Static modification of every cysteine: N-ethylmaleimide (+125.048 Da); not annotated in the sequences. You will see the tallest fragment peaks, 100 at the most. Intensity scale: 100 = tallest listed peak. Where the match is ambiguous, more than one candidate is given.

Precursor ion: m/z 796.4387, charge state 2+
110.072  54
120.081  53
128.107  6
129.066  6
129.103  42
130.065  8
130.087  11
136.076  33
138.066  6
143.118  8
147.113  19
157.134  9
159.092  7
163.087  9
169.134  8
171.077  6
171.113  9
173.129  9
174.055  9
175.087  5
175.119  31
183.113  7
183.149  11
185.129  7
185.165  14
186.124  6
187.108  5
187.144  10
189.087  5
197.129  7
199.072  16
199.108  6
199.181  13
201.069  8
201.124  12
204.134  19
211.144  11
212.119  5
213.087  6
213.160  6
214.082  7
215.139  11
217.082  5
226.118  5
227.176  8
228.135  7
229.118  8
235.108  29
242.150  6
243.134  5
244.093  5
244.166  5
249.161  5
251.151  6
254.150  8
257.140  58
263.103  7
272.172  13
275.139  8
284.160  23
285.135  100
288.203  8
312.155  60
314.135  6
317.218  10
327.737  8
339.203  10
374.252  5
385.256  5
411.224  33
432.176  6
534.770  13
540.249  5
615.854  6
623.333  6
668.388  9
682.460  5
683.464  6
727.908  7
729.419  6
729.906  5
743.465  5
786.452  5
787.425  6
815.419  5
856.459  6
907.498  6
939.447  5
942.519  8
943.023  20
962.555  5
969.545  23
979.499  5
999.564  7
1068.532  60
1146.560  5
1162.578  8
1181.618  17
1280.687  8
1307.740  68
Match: HFPLQPLCTILGK
P(correct): 99%
Mods: only the fixed ones; Formula: C75H118N18O18S; Error: +2.3 ppm; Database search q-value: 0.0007; Residues whose order the peaks leave open: P3-Q5, P6-T9
Peaks accounted for: 147.113 y1 | 204.134 y2 | 317.218 y3 | 969.545 y8 | 1307.740 y11 | 727.908 y12(2+) | 285.135 b2 | 623.333 b5 | 1162.578 b9 | 129.103 y1-H2O | 130.087 y1-NH3 | 186.124 y2-H2O | 187.108 y2-NH3 | 257.140 a2 | 787.425 prec-H2O(2+) | 339.203 internal-PLQ | 540.249 internal-PLCT | 110.072 imm(H) | 120.081 imm(F)

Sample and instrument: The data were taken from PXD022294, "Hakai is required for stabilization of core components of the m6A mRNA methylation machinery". Source organism: Drosophila melanogaster. Recorded for this sample: strain: S2R+; material: cells; genotype: control knockdown (lacZ dsRNA). The proteins underwent trypsin digestion. Precursors were fragmented using HCD; instrument: Q Exactive Plus.